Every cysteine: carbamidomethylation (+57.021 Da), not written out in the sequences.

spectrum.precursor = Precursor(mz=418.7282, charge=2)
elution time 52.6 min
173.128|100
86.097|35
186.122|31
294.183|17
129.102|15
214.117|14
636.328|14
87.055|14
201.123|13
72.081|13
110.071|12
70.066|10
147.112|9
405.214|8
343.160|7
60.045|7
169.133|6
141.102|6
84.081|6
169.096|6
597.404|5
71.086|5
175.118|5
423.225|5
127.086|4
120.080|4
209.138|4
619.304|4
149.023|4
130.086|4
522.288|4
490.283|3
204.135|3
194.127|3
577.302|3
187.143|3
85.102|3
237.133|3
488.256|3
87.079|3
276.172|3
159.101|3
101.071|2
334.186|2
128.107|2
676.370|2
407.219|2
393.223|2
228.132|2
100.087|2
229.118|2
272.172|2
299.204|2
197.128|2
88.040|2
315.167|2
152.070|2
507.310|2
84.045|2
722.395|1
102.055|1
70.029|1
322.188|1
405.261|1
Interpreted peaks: 147.112 [y1], 294.183 [y2], 423.225 [y3], 522.288 [y4], 636.328 [y5], 201.123 [b2], 315.167 [b3], 129.102 [y1-H2O], 130.086 [y1-NH3], 276.172 [y2-H2O], 405.214 [y3-H2O], 619.304 [y5-NH3], 60.045 [a1], 173.128 [a2], 186.122 [int. NV-CO], 214.117 [int. NV], 228.132 [int. LN], 229.118 [int. VE], 343.160 [int. NVE], 72.081 [Imm-V], 84.045 [Imm-E-H2O], 84.081 [Imm-K-NH3], 86.097 [Imm-L/I], 87.055 [Imm-N], 102.055 [Imm-E], 120.080 [Imm-F]
Possible sequences:
1. SLNVEFK - 0.99
Formula: C38H61N9O12
Error: -2.5 ppm
Intensity explained: 72%
Backbone bonds with an ion: 5 of 6
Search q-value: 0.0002
Observed mass: 835.442 Da

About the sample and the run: The sample was obtained from Saccharomyces cerevisiae. Sample details: strain: S288c (ATCC 204508); material: tryptic digest of whole cells with spiked-in protein digests; spike-in mixture: sample 1. Proteins were proteolysed with trypsin. Peptides were fragmented with HCD and the spectra were recorded on Q Exactive.